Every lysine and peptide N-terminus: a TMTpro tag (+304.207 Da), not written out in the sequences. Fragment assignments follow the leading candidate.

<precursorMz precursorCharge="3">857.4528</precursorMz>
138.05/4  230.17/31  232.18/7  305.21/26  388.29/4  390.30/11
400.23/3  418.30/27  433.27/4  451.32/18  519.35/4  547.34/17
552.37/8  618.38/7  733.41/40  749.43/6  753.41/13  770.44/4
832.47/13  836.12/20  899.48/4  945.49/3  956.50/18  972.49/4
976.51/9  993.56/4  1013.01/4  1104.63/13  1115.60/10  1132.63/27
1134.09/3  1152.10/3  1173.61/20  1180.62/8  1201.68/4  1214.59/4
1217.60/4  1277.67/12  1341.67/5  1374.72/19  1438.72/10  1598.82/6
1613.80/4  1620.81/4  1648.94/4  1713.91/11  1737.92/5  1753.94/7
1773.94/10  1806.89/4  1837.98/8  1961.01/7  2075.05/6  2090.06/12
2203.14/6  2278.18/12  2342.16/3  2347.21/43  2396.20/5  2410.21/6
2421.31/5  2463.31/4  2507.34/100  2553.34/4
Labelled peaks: b4 733.41, b8 1132.63, b1 418.30, cleaved tag 305.21, p-CH4SO+++ 836.12, y9-CH4SO 1374.72, y1 451.32, b2 547.34, y3-NH3 753.41, a8 1104.63, b5 832.47, y8-CH4SO 1277.67, a1 390.30, b8-NH3 1115.60, y13-CH4SO 1773.94, y9 1438.72, y7-CH4SO 1180.62, y2 552.37, b3 618.38, y8 1341.67, y3 770.44, a2 519.35, y4 899.48, VSGR internal 400.23
First choice: LEADVSGRPPPTM[Oxidation]EW[Dioxidation]TK
Probability: 0.60
Other possibilities: LEADVSGRPP[Oxidation]PTMEW[Dioxidation]TK (prob. 0.15); LEADVSGRPPP[Oxidation]TMEW[Dioxidation]TK (prob. 0.15)
The peaks do not settle the modification site.
Source protein: Titin (Ttn, A2ASS6)
Protein positions: 23270-23286
Observed mass: 2569.337 Da

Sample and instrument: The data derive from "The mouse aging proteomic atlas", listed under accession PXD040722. Taxonomy: Mus musculus. Experimental condition: strain: C57BL/6J; genotype: wild type; mixed in run: ages 6, 15, 24 and 30 months. enzyme=trypsin. The measurements were made on Orbitrap Fusion Lumos.